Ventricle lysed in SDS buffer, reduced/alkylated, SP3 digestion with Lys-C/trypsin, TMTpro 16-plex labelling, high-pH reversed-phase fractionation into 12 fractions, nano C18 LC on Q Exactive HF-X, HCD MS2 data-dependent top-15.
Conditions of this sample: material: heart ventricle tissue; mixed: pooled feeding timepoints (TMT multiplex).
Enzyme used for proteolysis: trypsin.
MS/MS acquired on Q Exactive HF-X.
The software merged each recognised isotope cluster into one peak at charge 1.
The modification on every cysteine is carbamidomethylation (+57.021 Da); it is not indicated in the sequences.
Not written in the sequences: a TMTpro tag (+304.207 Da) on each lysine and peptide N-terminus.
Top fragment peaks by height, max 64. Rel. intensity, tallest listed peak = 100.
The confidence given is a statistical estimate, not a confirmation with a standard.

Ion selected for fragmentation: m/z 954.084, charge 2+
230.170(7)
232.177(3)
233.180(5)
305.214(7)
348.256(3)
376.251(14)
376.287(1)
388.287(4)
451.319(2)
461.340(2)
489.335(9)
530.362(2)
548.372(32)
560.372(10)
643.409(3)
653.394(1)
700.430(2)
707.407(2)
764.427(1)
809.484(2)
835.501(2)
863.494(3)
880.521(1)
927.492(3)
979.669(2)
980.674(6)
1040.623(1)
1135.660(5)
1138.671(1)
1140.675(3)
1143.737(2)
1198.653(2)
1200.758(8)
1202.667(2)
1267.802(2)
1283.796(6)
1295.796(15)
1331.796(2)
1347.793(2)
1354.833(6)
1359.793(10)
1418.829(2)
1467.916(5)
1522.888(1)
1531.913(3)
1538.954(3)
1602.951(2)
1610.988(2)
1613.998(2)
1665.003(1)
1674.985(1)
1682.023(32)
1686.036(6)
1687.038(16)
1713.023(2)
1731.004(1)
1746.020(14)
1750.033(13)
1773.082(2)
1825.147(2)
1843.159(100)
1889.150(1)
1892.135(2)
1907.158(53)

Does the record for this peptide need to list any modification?
Yes. To be listed: oxidation on M4.

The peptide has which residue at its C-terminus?
Lysine [K].

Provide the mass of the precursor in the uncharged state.
1906.153 Da, where the mass equals 2 times (m/z − 1.00728).

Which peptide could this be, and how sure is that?
ALAM(ox)GYKPK
Probability: 0.99

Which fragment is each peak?
  305.214 whole tag
  348.256 a1
  376.251 b1
  451.319 y1
  461.340 a2
  489.335 b2
  530.362 y2-H2O
  548.372 y2
  560.372 b3
  643.409 b4-CH4SO
  653.394 internal-GYK
  700.430 b5-CH4SO
  707.407 b4
  764.427 b5
  863.494 b6-CH4SO
  927.492 b6
  980.674 y3
  1143.737 y4
  1200.758 y5
  1283.796 y6-CH4SO
  1295.796 b7-CH4SO
  1331.796 a7
  1347.793 y6
  1354.833 y7-CH4SO
  1359.793 b7
  1418.829 y7
  1467.916 y8-CH4SO
  1531.913 y8
  1907.158 prec

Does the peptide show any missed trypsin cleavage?
Missed cleavages: none.

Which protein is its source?
Trifunctional enzyme subunit beta, mitochondrial (HADHB, A0A9F2QAJ6), residues 325 to 333.

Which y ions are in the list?
y1, y2, y3, y4, y5, y6, y7 and y8.

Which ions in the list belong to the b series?
b1, b2, b3, b4, b5, b6 and b7.